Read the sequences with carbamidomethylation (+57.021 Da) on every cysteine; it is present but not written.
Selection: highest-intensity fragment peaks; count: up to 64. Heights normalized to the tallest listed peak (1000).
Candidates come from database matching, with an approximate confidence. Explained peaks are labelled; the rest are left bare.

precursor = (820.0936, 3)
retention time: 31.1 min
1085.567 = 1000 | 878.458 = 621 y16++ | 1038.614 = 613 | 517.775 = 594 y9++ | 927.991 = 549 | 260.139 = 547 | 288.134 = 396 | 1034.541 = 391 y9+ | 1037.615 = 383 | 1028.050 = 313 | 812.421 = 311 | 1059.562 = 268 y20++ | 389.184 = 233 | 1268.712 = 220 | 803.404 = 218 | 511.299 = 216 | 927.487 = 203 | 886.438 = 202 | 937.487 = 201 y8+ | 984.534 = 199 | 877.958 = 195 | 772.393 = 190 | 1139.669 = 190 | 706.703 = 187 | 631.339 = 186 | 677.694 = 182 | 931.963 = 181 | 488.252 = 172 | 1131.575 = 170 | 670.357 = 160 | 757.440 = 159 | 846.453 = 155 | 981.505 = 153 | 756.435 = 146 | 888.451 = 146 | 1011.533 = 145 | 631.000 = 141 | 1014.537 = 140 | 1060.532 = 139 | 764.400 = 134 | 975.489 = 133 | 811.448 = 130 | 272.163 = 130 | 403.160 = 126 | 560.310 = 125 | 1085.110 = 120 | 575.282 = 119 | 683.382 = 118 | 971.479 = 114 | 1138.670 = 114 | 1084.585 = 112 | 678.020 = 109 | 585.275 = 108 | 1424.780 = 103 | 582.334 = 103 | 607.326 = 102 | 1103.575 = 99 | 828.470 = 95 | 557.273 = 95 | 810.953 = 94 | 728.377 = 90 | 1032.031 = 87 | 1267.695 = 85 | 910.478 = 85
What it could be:
1. AAPTPPPADAPPVELPPGFADFKR (prob. 60%)
2. anything else (prob. 40%)
Probably mixed in: TWDSLVLDEAQAIKNPDSQVAR (3+, m/z 819.42): 288.134 = b2+, 403.160 = b3+, 772.393 = y7+, 886.438 = y8+, 1014.537 = y9+

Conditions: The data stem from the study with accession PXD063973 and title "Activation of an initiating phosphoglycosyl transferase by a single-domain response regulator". Source species: Myxococcus xanthus DK 1622. Recorded for this sample: strain: DK1622 background; material: cells. The digesting enzyme was trypsin. Instrument and fragmentation method: Orbitrap Exploris 480, HCD.